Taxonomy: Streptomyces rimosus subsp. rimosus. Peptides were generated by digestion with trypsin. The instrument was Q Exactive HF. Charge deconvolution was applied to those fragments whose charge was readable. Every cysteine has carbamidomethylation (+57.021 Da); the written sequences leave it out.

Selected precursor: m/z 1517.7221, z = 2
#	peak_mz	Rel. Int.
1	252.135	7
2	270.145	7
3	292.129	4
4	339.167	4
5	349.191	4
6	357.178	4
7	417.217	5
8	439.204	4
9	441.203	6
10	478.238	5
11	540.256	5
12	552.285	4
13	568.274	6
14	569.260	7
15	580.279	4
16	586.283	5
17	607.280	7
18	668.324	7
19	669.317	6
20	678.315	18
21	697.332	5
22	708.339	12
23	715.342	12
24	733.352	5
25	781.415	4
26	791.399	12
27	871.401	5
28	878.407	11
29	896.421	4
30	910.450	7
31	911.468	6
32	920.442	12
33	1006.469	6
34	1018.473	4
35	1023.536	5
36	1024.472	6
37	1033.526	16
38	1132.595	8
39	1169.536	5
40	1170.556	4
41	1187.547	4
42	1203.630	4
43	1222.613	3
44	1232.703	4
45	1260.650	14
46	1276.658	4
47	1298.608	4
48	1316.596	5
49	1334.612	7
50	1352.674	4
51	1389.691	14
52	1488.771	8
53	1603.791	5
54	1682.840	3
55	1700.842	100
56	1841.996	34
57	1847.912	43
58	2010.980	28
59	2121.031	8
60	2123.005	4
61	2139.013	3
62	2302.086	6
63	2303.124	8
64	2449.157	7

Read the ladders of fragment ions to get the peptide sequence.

The precursor's neutral mass is 3033.430 Da, given m/z 1517.7221 and charge 2+.

Take water plus a proton (19.018) as the start and read the y series from the C-terminus:
y? 349.191: +330.173 = an unread stretch
y? 478.238: +129.047 = E
y? 607.280: +129.042 = E
y? 678.315: +71.035 = A
y? 791.399: +113.084 = L/I
y? 920.442: +129.043 = E
y? 1033.526: +113.084 = L/I
y? 1132.595: +99.069 = V
y? 1203.630: +71.035 = A
y? 1260.650: +57.020 = G
y? 1389.691: +129.041 = E
y? 1488.771: +99.080 = V
y? 1603.791: +115.020 = D
y? 1700.842: +97.051 = P
y? 1847.912: +147.070 = F
y? 2010.980: +163.068 = Y
y? 2302.086: +291.106 = a gap consistent with Q + Y
y? 2449.157: +147.071 = F
Going from the last y ion to the whole peptide (MH+): 585.28 = an unread stretch

b ions in order from the N-terminus, measured from a proton (1.007):
b? 586.283: +585.276 = an unread stretch
b? 733.352: +147.069 = F
b? 896.421: +163.069 = Y
b? 1024.472: +128.051 = Q
b? 1187.547: +163.075 = Y
b? 1334.612: +147.065 = F

Combined: <585.276>FYQYFPDVEGAVLELAEE<330.173>. These steps give only the mass of each gap. Mass does not tell L from I, so L stands for either.

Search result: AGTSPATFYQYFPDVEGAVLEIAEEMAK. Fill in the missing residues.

The gap of 585.276 is AGTSPAT, calculated 585.276.
The gap of 330.173 is MAK, calculated 330.173.
Calculated mass 3033.432 Da; observed 3033.430 Da.

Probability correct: 99%
Annotation:
mz,ion
252.135,internal-PAT-H2O
270.145,internal-PAT
292.129,internal-YQ
349.191,y(3)
357.178,internal-TSPA
417.217,internal-PATF
478.238,y(4)
568.274,b(7)-H2O
569.260,internal-PDVEGA
580.279,internal-PATFY
586.283,b(7)
607.280,y(5)
678.315,y(6)
708.339,internal-PATFYQ
715.342,b(8)-H2O
733.352,b(8)
791.399,y(7)
878.407,b(9)-H2O
896.421,b(9)
920.442,y(8)
1006.469,b(10)-H2O
1024.472,b(10)
1033.526,y(9)
1132.595,y(10)
1169.536,b(11)-H2O
1187.547,b(11)
1203.630,y(11)
1260.650,y(12)
1316.596,b(12)-H2O
1334.612,b(12)
1389.691,y(13)
1488.771,y(14)
1603.791,y(15)
1682.840,y(16)-H2O
1700.842,y(16)
1847.912,y(17)
2010.980,y(18)
2121.031,y(19)-H2O
2139.013,y(19)
2302.086,y(20)
2449.157,y(21)